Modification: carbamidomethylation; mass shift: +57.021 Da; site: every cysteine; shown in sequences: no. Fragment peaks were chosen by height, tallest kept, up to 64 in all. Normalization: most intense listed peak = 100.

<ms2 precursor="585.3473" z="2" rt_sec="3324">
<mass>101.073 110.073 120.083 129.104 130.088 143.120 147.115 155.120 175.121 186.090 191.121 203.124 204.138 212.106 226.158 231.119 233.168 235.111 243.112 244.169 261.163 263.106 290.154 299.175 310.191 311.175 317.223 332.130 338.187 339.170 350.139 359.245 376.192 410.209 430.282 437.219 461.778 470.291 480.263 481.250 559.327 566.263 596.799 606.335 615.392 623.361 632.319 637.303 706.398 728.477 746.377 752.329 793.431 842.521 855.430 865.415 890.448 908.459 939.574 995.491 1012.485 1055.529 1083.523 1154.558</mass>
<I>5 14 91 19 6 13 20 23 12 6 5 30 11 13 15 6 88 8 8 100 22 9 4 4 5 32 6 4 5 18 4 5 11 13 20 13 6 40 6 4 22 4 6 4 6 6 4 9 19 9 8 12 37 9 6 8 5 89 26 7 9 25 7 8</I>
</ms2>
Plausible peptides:
- VMPNLNALIGK | 0.99
Mods: none | Chemical formula: C52H92N14O14S | Error: +13.9 ppm | Intensity explained: 18% | Backbone bonds with an ion: 7 of 10 | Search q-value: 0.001 | Protein match: Pyrroline-5-carboxylate reductase (proC, A0AAW9K0K0) | Position in protein: 119-129 | Neutral mass: 1168.680 Da
Fragment matches: 129.104 is y1-H2O; 130.088 is y1-NH3; 147.115 is y1; 203.124 is a2; 204.138 is y2; 231.119 is b2; 317.223 is y3; 461.778 is y9-NH3++; 470.291 is y9++; 615.392 is y6; 728.477 is y7; 842.521 is y8; 939.574 is y9
Another precursor seems to contribute: LFDSFEAALR (2+), giving 175.121 is y1; 261.163 is b2; 359.245 is y3; 376.192 is b3; 430.282 is y4; 559.327 is y5; 706.398 is y6; 793.431 is y7; 908.459 is y8; 1055.529 is y9

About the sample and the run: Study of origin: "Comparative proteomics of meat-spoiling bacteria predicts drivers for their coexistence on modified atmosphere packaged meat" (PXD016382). Experimental condition: material: bacterial cells; medium: meat simulation medium; time: exponential growth phase. Proteolytic enzyme: trypsin. The spectra come from Q Exactive HF-X, and fragmentation was by HCD.